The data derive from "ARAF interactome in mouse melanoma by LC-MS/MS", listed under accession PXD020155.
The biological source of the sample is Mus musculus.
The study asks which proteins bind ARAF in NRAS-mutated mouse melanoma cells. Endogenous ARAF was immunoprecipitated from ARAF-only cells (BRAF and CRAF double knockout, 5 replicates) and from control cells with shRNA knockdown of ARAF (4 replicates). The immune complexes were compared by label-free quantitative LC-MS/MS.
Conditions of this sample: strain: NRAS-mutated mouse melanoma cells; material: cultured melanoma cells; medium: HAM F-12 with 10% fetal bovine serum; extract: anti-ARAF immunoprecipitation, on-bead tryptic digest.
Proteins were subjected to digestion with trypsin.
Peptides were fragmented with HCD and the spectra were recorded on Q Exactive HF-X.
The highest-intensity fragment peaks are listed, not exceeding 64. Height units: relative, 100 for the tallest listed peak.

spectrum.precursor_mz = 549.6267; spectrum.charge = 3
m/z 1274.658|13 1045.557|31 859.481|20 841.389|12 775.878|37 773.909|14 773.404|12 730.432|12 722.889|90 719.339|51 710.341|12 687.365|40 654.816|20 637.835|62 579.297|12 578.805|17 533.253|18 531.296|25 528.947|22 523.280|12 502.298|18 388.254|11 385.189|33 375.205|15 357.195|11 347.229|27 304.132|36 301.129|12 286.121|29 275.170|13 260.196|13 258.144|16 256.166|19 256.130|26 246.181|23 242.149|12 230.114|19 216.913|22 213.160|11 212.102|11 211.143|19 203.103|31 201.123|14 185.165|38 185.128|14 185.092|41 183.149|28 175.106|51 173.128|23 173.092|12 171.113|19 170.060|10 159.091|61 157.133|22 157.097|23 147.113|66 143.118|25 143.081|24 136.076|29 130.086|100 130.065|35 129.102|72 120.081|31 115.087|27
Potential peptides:
  TTAVTQWEQRWIK (high)
Mods: none; Mass error: +0.4 ppm; Bond coverage: 9 of 12; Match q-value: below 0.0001; Protein: Mediator of RNA polymerase II transcription subunit 16 (Med16, Q6PGF3); Protein positions: 800-812; Taxon: Mus musculus; Precursor neutral mass: 1645.858 Da
Peak annotations:
m/z 1274.658|13 [y9] 1045.557|31 [y7] 859.481|20 [y6] 841.389|12 [n/a] 775.878|37 [n/a] 773.909|14 [y12++ iso1] 773.404|12 [y12++] 730.432|12 [y5] 722.889|90 [y11++] 719.339|51 [n/a] 710.341|12 [n/a] 687.365|40 [y10++] 654.816|20 [n/a] 637.835|62 [y9++] 579.297|12 [n/a] 578.805|17 [y8-NH3++] 533.253|18 [n/a] 531.296|25 [n/a] 528.947|22 [n/a] 523.280|12 [y7++] 502.298|18 [n/a] 388.254|11 [n/a] 385.189|33 [n/a] 375.205|15 [n/a] 357.195|11 [n/a] 347.229|27 [n/a] 304.132|36 [n/a] 301.129|12 [n/a] 286.121|29 [n/a] 275.170|13 [n/a] 260.196|13 [y2] 258.144|16 [n/a] 256.166|19 [n/a] 256.130|26 [b3-H2O] 246.181|23 [n/a] 242.149|12 [n/a] 230.114|19 [TQ internal] 216.913|22 [n/a] 213.160|11 [n/a] 212.102|11 [TQ-H2O internal] 211.143|19 [n/a] 203.103|31 [b2] 201.123|14 [VT internal] 185.165|38 [n/a] 185.128|14 [n/a] 185.092|41 [b2-H2O] 183.149|28 [n/a] 175.106|51 [a2] 173.128|23 [VT-CO internal] 173.092|12 [TA internal] 171.113|19 [AV internal] 170.060|10 [n/a] 159.091|61 [immonium W] 157.133|22 [n/a] 157.097|23 [n/a] 147.113|66 [y1] 143.118|25 [AV-CO internal] 143.081|24 [n/a] 136.076|29 [n/a] 130.086|100 [y1-NH3] 130.065|35 [n/a] 129.102|72 [y1-H2O] 120.081|31 [n/a] 115.087|27 [n/a]